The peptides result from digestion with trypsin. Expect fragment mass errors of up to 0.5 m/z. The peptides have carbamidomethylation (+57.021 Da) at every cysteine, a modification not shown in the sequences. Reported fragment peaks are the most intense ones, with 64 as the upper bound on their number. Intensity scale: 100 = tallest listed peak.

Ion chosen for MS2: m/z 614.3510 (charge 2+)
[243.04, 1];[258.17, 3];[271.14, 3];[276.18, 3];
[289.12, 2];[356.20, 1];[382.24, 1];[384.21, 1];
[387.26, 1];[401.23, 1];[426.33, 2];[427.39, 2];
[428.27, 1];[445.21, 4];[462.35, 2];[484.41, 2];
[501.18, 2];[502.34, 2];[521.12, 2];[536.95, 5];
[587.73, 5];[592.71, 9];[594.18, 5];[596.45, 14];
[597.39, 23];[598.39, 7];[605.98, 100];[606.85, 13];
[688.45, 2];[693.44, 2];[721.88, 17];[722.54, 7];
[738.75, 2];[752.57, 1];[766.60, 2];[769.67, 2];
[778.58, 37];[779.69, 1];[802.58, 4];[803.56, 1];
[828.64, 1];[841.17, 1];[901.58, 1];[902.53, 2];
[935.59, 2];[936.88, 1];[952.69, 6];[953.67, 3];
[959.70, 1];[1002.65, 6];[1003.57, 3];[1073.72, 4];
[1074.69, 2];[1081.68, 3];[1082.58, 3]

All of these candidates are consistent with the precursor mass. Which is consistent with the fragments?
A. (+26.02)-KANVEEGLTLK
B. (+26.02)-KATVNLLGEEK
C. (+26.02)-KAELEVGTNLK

B

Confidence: 85%
Annotation:
276.18  y2
462.35  y4
802.58  y7
1002.65  y9
1073.72  y10
766.60  b7
952.69  b9
1081.68  b10
258.17  y2-H2O
445.21  y4-NH3
803.56  y7 13C
953.67  b9 13C
1003.57  y9 13C
1074.69  y10 13C